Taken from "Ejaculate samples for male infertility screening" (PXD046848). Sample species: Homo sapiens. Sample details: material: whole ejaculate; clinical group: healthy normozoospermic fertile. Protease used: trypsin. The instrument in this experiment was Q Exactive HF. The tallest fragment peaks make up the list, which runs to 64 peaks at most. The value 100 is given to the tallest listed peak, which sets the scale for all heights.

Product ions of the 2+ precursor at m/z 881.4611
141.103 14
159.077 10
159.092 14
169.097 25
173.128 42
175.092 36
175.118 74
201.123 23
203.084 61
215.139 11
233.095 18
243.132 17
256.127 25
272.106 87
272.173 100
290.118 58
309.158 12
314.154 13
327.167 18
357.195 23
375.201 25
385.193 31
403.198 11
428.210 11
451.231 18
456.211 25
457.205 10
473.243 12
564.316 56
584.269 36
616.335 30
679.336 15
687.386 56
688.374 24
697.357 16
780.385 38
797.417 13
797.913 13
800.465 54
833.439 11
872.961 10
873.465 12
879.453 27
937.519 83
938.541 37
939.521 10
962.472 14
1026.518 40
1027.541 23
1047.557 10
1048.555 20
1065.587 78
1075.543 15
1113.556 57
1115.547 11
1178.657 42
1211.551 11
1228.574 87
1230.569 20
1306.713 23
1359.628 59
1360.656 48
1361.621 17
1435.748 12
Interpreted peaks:
y1 +R	175.118
y3 +AE	375.201
y6 +GAI	616.335
y7 +A	687.386
y8 +L	800.465
y9 +H	937.519
y10 +Q	1065.587
y11 +I	1178.657
y12 +Q	1306.713
y13 +E	1435.748
y15^2+ +SA	797.417
b2 +PA	169.097
b3 +S	256.127
b4 +A	327.167
b5 +E	456.211
b6 +Q	584.269
b7 +I	697.357
b9 +QH	962.472
b10 +L	1075.543
y3-H2O	357.195
y10-H2O	1047.557
y10-NH3	1048.555
b4-H2O	309.158
b7-H2O	679.336
a2	141.103
parent-NH3^2+	872.961
y15^2+ isotope	797.913
parent-NH3^2+ isotope	873.465
Candidate sequences: {"PASAEQIQHLAGAIAER": "99%"}
Modifications: none
Chemical formula: C75H124N24O25
Calculated mass: 1760.9169 Da
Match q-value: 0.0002
From protein: Laminin subunit beta-2 (LAMB2, P55268)
Protein positions: 1546-1562
Order not fixed by the main ion series: P1-A2, G12-I14, A15-E16